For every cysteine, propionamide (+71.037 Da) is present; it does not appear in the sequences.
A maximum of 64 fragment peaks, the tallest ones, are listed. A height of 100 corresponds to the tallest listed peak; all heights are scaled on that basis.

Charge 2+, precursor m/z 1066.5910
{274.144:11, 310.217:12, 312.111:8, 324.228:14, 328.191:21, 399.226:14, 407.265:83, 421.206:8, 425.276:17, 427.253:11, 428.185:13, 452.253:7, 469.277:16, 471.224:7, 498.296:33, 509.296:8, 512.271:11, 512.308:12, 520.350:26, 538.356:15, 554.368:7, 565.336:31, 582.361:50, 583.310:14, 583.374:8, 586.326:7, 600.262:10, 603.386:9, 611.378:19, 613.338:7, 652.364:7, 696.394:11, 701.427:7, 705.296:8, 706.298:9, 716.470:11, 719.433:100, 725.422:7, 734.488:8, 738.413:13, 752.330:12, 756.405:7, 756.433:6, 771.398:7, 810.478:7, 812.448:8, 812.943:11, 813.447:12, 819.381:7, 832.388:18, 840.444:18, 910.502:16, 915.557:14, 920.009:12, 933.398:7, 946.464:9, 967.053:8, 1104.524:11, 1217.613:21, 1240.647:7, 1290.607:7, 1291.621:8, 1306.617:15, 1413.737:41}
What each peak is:
324.228  internal-PLL
407.265  internal-LPVP
425.276  internal-PLLT
452.253  b5-NH3+
469.277  b5+
509.296  y4+
520.350  internal-PVPLL
538.356  internal-PLLTI
554.368  a6+
565.336  b6-NH3+
582.361  b6+
652.364  b7-NH3+
701.427  y6-H2O+
719.433  y6+
738.413  b8-H2O+
813.447  b9+
915.557  y8+
1104.524  b12+
1217.613  b13+
1413.737  b15+
Candidate sequences: {"GAILNISSGSGM(ox)LPVPLLTIY": "90%"}
Modified residues: oxidation on M12
Chemical formula: C97H162N22O29S
Monoisotopic mass: 2131.1599 Da
Error: +3.5 ppm
Intensity explained: 51%
Bonds covered: 7 of 20
Specificity: one end was not made by the enzyme

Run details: The sample analysed here came from Homo sapiens. Recorded for this sample: material: cerebral cortex; clinical group: chronic traumatic encephalopathy; extract: sarkosyl-insoluble fraction. Peptides were produced with trypsin as the protease. MS instrument: timsTOF Pro.